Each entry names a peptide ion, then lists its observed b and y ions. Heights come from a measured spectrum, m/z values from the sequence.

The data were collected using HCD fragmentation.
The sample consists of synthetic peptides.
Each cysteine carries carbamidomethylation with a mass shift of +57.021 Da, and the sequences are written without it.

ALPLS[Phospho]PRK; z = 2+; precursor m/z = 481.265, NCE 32
147.113   0.03 y(1),
185.128   0.22 b(2),
282.181   0.02 b(3),
389.205   1.00 y(6)++,
400.267   0.31 y(3),
445.747   0.02 y(7)++,
567.265   0.09 y(4),
777.402   0.50 y(6)

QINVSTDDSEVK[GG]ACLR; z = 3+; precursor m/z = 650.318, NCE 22
175.119   0.03 y(1),
242.150   0.10 b(2),
288.203   0.01 y(2),
356.193   0.03 b(3),
381.208   0.07 y(5)++,
430.742   0.08 y(6)++,
448.234   0.06 y(3),
455.261   0.03 b(4),
495.263   0.01 y(7)++,
519.271   0.17 y(4),
538.779   0.05 y(8)++,
596.293   0.04 y(9)++,
653.806   0.06 y(10)++,
704.330   0.16 y(11)++,
747.846   1.00 y(12)++,
761.409   0.15 y(5),
797.380   0.15 y(13)++,
854.402   0.44 y(14)++,
860.477   0.07 y(6),
873.395   0.01 b(8),
910.944   0.03 y(15)++,
989.520   0.02 y(7),
1076.552   0.02 y(8),
1089.469   0.02 b(10),
1188.538   0.01 b(11),
1306.606   0.01 y(10)

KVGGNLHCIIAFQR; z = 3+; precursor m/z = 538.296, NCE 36
175.119   0.23 y(1),
228.171   0.04 b(2),
303.178   0.05 y(2),
353.703   0.12 b(7)++,
433.719   0.16 b(8)++,
450.246   0.18 y(3),
456.257   0.02 b(5),
490.261   0.05 b(9)++,
521.283   0.51 y(4),
522.774   0.29 y(8)++,
569.341   0.17 b(6),
579.316   0.04 y(9)++,
634.367   0.74 y(5),
664.848   0.02 y(11)++,
693.359   0.32 y(12)++,
706.399   0.12 b(7),
742.893   0.16 y(13)++,
747.451   0.55 y(6),
866.430   0.05 b(8),
907.482   1.00 y(7),
1044.541   0.37 y(8),
1157.625   0.02 y(9)